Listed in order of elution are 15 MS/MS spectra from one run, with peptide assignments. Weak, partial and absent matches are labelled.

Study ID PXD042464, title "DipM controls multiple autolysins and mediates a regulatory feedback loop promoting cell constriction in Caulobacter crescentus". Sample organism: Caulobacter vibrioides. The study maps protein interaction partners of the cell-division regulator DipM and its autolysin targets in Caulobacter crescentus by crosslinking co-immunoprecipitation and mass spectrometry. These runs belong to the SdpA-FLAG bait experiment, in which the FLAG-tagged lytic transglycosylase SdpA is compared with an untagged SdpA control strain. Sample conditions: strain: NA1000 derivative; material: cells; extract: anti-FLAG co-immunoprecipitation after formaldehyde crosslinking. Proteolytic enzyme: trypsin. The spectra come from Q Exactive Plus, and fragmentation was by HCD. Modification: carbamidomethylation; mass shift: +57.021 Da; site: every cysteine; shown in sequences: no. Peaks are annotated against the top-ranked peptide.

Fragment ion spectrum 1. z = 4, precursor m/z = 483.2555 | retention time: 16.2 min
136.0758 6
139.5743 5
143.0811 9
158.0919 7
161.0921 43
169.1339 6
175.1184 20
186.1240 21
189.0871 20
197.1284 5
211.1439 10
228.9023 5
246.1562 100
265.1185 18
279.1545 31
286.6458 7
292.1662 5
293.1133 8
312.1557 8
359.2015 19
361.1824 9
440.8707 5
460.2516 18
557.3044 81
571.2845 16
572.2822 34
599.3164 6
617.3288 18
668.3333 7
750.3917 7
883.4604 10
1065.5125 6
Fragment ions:
175.1184	y1 +R
246.1562	y2 +A
361.1824	y3 +D
460.2516	y4 +V
557.3044	y5 +P
279.1545	y5²⁺
883.4604	y8 +PTQ
750.3917	y13²⁺
189.0871	b2 +TS
158.0919	y1-NH3
668.3333	y6-NH3
161.0921	a2
169.1339	int. PV-CO
186.1240	int. GK
197.1284	int. PV
211.1439	int. PL
292.1662	int. YK
312.1557	int. PVD
617.3288	int. PLYKD
136.0758	Imm-Y
Top hit: TSGGKPLYKDPTQPVDAR, probability 90%
Organism: Caulobacter vibrioides

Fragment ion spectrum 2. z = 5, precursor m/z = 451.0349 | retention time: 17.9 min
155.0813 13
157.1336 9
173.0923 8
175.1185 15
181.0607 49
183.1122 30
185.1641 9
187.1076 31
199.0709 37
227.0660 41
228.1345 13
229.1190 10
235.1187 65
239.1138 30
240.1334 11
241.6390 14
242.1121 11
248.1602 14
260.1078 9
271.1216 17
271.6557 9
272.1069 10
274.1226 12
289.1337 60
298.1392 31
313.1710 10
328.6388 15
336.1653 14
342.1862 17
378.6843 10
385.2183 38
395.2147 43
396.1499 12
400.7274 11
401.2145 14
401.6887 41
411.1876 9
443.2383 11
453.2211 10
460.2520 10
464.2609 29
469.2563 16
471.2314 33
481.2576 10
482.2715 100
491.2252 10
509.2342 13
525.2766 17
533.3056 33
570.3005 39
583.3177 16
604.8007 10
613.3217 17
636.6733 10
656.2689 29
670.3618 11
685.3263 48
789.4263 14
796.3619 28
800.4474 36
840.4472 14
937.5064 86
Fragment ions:
248.1602	y2 +TK
385.2183	y3 +H
482.2715	y4 +P
241.6390	y4²⁺
583.3177	y5 +T
840.4472	y8 +GSI
937.5064	y9 +P
469.2563	y9²⁺
313.1710	y9³⁺
533.3056	y10²⁺ +K
613.3217	y11²⁺ +C
636.6733	y17³⁺
471.2314	b12³⁺
464.2609	y4-H2O
460.2520	y9-H2O²⁺
604.8007	y11-NH3²⁺
227.0660	b2-H2O
796.3619	b7-H2O
242.1121	int. PGS
336.1653	int. TPH
342.1862	int. RGQ
Top hit: EDVERGQVLCKPGSITPHTK, probability 90%
Organism: Caulobacter vibrioides

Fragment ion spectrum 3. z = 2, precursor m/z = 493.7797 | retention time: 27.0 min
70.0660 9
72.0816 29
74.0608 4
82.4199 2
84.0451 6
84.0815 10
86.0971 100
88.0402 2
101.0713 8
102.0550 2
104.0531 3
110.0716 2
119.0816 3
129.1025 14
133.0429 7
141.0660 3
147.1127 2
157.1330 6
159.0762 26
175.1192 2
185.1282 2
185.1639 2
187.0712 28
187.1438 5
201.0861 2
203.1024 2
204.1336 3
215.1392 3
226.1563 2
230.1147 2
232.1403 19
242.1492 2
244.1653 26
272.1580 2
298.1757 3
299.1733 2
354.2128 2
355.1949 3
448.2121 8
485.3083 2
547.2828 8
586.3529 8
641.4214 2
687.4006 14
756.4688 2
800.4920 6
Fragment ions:
147.1127	y1 +K
244.1653	y2 +P
485.3083	y4 +LQ
586.3529	y5 +T
687.4006	y6 +T
800.4920	y7 +L
187.0712	b2 +DA
129.1025	y1-H2O
226.1563	y2-H2O
354.2128	y3-H2O
355.1949	y3-NH3
88.0402	a1
159.0762	a2
272.1580	a3
157.1330	int. AL-CO
185.1282	int. AL
187.1438	int. LT-CO
203.1024	int. TT
215.1392	int. LT
242.1492	int. LQ
70.0660	Imm-P
74.0608	Imm-T
84.0451	Imm-Q-NH3
84.0815	Imm-K-NH3
86.0971	Imm-L/I
101.0713	Imm-Q
Top hit: DALTTLQPK, probability 99%
Organism: Caulobacter vibrioides

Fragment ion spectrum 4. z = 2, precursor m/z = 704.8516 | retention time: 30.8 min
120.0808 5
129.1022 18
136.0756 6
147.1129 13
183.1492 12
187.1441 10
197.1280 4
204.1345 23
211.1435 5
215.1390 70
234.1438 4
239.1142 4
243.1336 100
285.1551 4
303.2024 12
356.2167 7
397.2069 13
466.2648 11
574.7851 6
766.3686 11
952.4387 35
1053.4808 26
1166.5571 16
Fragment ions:
147.1129	y1 +K
204.1345	y2 +G
303.2024	y3 +V
466.2648	y4 +Y
766.3686	y7 +AND
952.4387	y9 +GE
1053.4808	y10 +T
1166.5571	y11 +L
243.1336	b2 +IE
356.2167	b3 +L
129.1022	y1-H2O
574.7851	y11-H2O²⁺
215.1390	a2
136.0756	Imm-Y
Top hit: IELTGEANDYVGK, probability 99%
Organism: Caulobacter vibrioides

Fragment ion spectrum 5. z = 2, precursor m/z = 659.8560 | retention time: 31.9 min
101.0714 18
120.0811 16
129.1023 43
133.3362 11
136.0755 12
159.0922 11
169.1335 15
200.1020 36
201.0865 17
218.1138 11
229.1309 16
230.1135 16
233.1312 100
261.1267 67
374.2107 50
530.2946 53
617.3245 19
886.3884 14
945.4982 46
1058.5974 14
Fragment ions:
945.4982	y8
1058.5974	y9 +I
261.1267	b2 +M[+15.9949]L
374.2107	b3 +I
129.1023	y1-H2O
233.1312	a2
Top hit: M[+15.9949]LIVALDDREK, probability 60%

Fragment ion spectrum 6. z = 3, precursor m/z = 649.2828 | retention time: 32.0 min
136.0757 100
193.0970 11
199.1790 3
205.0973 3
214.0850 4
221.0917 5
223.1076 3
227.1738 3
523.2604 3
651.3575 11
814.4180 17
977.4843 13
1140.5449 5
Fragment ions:
651.3575	y5
814.4180	y6 +Y
977.4843	y7 +Y
1140.5449	y8 +Y
221.0917	b2 +YG
193.0970	a2
136.0757	Imm-Y
Top hit: YGYGDSYYYYANYRK, probability 90%
Organism: Caulobacter vibrioides

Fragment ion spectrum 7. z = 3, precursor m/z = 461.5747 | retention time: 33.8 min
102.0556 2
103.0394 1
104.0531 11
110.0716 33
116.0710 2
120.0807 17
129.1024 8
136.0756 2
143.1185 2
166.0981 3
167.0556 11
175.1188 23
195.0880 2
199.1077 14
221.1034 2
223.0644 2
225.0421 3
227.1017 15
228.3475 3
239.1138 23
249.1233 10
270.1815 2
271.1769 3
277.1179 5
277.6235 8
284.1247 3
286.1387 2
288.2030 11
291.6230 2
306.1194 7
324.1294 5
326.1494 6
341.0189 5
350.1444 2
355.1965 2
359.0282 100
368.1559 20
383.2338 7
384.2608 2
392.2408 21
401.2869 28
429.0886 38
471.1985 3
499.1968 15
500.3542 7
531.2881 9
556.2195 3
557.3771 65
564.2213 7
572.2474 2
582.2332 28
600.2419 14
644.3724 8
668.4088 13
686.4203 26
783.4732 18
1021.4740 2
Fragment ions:
175.1188	y1 +R
288.2030	y2 +L
401.2869	y3 +L
500.3542	y4 +V
557.3771	y5 +G
686.4203	y6 +E
783.4732	y7 +P
392.2408	y7²⁺
239.1138	b2 +HT
368.1559	b3 +E
499.1968	b4 +M
600.2419	b5 +T
271.1769	y2-NH3
384.2608	y3-NH3
668.4088	y6-H2O
383.2338	y7-H2O²⁺
221.1034	b2-H2O
350.1444	b3-H2O
582.2332	b5-H2O
291.6230	b5-H2O²⁺
471.1985	a4
572.2474	a5
199.1077	int. TP
227.1017	int. PE
270.1815	int. GVL
284.1247	int. PEG
286.1387	int. EGV
102.0556	Imm-E
104.0531	Imm-M
110.0716	Imm-H
Top hit: HTEMTPEGVLLR, probability 99%
Organism: Caulobacter vibrioides

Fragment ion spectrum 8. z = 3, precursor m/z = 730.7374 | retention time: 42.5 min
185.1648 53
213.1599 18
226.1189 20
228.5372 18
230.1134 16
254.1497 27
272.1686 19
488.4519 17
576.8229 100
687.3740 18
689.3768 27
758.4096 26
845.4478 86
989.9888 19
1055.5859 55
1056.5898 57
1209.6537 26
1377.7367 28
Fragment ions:
272.1686	y2 +PR
687.3740	y6
758.4096	y7 +A
845.4478	y8 +S
1055.5859	y10 +PL
576.8229	y11²⁺ +P
1209.6537	y12 +G
1377.7367	y14 +PA
689.3768	y14²⁺
254.1497	b3-H2O
226.1189	int. QP
230.1134	int. SAA
1056.5898	y10 isotope
Top hit: ISAAVTAAQPAGPPLSASSLQPR, probability 90%
Organism: Caulobacter vibrioides

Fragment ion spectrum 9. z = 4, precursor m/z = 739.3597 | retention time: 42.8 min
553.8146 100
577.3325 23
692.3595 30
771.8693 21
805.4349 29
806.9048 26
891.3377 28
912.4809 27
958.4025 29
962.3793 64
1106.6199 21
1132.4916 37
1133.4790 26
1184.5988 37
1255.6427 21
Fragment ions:
577.3325	y6
692.3595	y7 +D
805.4349	y8 +L
1184.5988	y11 +TFM
1255.6427	y12 +A
806.9048	y16²⁺
1132.4916	b10
Top hit: AVAYDRDPEDPIATGQATFMLDSSAGKK, probability 90%
Organism: Caulobacter vibrioides

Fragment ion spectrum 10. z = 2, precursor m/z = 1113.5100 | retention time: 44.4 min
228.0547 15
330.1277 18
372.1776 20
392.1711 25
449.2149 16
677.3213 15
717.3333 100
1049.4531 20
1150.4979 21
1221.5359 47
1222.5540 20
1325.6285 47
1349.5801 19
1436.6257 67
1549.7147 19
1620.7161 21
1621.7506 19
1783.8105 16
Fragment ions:
392.1711	y3 +CGR
717.3333	y6 +PEV
1049.4531	y9 +NSM
1150.4979	y10 +T
1221.5359	y11 +A
1349.5801	y12 +Q
1436.6257	y13 +S
1549.7147	y14 +L
1783.8105	y16 +YA
372.1776	b3 +LEE
677.3213	b6 +AYA
330.1277	int. EEA
Top hit: LEEAYALSQATNSMPEVCGR, probability 99%
Organism: Caulobacter vibrioides

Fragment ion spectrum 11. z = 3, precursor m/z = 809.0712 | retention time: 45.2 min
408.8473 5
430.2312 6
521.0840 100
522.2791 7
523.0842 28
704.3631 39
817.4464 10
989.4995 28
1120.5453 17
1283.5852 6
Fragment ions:
704.3631	y6
817.4464	y7 +I
989.4995	y9 +GD
1120.5453	y10 +M
1283.5852	y11 +Y
430.2312	b4
522.2791	b9²⁺
Top hit: SVKDIKEQDVYMGDIPLMTDK, probability 90%
Organism: Caulobacter vibrioides

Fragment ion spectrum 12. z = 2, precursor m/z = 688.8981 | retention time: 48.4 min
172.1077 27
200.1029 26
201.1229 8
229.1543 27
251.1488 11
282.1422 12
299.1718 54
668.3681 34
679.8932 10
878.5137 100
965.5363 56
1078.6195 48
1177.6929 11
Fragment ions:
668.3681	y6
878.5137	y8 +PL
965.5363	y9 +S
1078.6195	y10 +L
1177.6929	y11 +V
200.1029	b2 +QA
299.1718	b3 +V
282.1422	b3-NH3
172.1077	a2
679.8932	precursor-H2O²⁺
201.1229	int. LS
Top hit: QAVLSPLPLGPER, probability 90%
Organism: Caulobacter vibrioides

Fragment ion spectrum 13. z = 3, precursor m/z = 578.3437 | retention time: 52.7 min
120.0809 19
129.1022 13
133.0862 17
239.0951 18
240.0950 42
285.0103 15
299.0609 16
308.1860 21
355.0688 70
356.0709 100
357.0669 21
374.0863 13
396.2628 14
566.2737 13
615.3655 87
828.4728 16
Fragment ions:
615.3655	y5
308.1860	y5²⁺
828.4728	y8 +GGV
396.2628	b4
Top hit: LPGKPLADIGGVPMIVR, probability 60%

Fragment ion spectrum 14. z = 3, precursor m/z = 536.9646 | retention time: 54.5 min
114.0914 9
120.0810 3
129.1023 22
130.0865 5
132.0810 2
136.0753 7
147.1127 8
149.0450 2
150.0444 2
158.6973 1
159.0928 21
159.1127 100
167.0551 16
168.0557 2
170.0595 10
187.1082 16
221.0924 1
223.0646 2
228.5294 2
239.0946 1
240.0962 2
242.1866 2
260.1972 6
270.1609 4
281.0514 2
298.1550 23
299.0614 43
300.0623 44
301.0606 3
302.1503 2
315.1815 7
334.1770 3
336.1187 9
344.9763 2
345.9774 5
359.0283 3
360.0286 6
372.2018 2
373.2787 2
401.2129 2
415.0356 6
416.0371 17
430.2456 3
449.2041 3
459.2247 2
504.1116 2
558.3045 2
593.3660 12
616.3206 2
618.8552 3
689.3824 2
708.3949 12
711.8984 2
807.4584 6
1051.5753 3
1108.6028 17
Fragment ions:
147.1127	y1 +K
260.1972	y2 +L
373.2787	y3 +L
593.3660	y5 +GY
708.3949	y6 +D
807.4584	y7 +V
1051.5753	y9 +PF
1108.6028	y10 +G
618.8552	y11²⁺ +K
711.8984	y12²⁺ +W
187.1082	b2 +SV
558.3045	b5 +WKG
129.1023	y1-H2O
130.0865	y1-NH3
242.1866	y2-H2O
159.1127	a2
221.0924	int. GY
302.1503	int. GPF
315.1815	int. WK
334.1770	int. GYL
336.1187	int. DGY
372.2018	int. WKG
430.2456	int. KGPF
449.2041	int. DGYL
459.2247	int. PFVD
120.0810	Imm-F
136.0753	Imm-Y
159.0928	Imm-W
Top hit: SVWKGPFVDGYLLK, probability 99%
Organism: Caulobacter vibrioides

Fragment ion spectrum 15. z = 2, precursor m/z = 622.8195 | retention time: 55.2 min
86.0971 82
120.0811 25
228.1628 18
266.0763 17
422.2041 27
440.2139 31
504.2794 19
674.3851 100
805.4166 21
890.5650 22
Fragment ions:
504.2794	y4
674.3851	y6 +GL
805.4166	y7 +M
440.2139	b4
422.2041	b4-H2O
86.0971	Imm-L/I
Top hit: [-17.0265]-QLNTMGLSLER, probability 90%
Organism: Caulobacter vibrioides